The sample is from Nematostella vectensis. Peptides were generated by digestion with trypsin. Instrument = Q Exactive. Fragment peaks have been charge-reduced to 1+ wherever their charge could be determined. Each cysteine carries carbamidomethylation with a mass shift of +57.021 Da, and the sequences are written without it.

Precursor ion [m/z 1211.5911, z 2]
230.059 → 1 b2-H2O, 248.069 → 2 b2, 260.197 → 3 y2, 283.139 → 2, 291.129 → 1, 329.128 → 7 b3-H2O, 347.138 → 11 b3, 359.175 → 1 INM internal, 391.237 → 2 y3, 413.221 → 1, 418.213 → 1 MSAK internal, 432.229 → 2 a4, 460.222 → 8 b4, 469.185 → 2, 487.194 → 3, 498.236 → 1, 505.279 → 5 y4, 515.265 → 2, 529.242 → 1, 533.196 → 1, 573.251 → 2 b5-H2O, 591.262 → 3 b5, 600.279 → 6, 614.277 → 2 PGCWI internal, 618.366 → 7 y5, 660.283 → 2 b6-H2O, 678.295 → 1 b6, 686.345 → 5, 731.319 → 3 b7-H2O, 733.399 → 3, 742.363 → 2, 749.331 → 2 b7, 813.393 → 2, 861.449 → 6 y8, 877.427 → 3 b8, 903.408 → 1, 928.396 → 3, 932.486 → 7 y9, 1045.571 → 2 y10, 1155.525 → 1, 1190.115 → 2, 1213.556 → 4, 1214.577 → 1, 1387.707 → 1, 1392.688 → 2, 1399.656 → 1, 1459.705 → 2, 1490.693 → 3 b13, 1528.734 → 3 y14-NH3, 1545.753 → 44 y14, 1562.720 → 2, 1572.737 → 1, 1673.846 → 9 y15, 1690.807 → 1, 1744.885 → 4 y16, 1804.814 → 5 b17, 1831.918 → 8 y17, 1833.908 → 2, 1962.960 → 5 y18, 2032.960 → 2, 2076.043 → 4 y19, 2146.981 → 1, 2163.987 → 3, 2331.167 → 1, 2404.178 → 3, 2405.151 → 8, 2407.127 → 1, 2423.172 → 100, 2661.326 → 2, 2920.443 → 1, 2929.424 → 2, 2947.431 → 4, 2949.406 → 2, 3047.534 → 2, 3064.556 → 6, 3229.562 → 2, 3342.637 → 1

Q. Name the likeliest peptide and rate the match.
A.
1. CSVLMSAKPGCWIAGADINMLK (high, 99%)

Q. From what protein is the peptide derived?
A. enoyl-CoA hydratase (NEMVEDRAFT_v1g189124, A7SF39), residues 95 to 116 (not unique: other genes encoding it, 1).

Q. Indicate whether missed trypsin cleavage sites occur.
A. Missed cleavages: none.

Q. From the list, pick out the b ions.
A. b2, b3, b4, b5, b6, b7, b8, b13 and b17.